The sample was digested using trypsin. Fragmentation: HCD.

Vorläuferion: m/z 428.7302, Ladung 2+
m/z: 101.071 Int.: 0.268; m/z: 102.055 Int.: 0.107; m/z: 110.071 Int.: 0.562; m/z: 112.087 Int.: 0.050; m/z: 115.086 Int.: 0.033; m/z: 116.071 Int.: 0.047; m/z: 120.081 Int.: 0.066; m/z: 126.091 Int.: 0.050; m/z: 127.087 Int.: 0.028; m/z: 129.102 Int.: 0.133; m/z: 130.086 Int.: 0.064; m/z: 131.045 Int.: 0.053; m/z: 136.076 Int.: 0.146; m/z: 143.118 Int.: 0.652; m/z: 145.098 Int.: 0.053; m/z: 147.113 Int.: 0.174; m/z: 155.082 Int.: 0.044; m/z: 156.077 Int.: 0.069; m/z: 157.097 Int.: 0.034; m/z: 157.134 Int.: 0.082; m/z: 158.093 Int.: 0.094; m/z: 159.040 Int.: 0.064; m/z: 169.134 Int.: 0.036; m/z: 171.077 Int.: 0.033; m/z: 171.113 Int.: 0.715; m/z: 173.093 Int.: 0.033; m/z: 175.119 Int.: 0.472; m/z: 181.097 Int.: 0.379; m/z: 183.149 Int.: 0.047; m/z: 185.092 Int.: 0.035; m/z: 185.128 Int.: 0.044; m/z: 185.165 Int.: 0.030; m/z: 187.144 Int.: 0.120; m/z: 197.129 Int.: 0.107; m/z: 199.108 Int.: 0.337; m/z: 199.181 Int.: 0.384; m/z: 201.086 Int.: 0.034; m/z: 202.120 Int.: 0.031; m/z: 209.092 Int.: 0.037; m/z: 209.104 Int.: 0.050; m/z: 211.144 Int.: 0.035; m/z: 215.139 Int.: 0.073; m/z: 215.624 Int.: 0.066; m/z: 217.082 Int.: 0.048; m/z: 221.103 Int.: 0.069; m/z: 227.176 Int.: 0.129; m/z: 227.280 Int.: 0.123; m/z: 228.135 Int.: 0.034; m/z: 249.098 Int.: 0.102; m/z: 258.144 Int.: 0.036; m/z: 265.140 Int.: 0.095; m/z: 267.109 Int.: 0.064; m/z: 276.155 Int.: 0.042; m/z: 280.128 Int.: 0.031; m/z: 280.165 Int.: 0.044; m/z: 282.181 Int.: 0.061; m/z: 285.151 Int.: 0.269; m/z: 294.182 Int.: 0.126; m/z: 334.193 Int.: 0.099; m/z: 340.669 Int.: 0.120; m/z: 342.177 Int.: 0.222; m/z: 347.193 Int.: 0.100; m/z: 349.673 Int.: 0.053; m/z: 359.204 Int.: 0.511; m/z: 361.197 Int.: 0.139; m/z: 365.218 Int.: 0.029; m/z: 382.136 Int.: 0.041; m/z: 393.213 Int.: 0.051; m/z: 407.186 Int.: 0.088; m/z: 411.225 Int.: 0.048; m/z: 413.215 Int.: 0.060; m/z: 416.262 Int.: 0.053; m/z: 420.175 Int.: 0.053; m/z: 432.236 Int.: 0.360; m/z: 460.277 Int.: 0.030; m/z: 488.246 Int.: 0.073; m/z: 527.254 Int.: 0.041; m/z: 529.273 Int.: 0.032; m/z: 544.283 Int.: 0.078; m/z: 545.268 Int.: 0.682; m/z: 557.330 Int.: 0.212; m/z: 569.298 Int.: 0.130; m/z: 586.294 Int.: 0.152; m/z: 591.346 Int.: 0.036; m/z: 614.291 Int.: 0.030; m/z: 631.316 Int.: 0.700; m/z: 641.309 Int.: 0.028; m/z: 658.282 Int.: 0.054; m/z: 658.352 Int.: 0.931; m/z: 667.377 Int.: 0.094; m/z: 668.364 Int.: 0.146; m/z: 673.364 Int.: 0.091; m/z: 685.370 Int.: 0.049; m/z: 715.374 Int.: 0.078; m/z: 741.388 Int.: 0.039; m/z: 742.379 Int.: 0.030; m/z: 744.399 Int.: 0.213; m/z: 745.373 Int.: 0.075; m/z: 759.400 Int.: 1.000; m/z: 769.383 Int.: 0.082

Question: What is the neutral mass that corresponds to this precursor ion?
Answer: Using (m/z − 1.00728) × 2, the mass is 855.446 Da.

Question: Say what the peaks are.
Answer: 175.12 y_1, 359.20 y_3, 488.25 y_4, 545.27 y_5, 658.35 y_6, 759.40 y_7, 199.11 b_2, 158.09 y_1-NH3, 342.18 y_3-NH3, 527.25 y_5-H2O, 741.39 y_7-H2O, 742.38 y_7-NH3, 181.10 b_2-H2O, 294.18 b_3-H2O, 171.11 a_2, 102.06 imm(E), 112.09 imm(R-NH3)

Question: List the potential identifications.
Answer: PTLGEPSR 0.99

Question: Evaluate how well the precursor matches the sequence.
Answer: The m/z should be 428.7298 in theory, so the error is +1.0 ppm.

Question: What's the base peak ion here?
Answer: Peak m/z 759.400 -> y_7: the last 7 residues (TLGEPSR), charge 1+.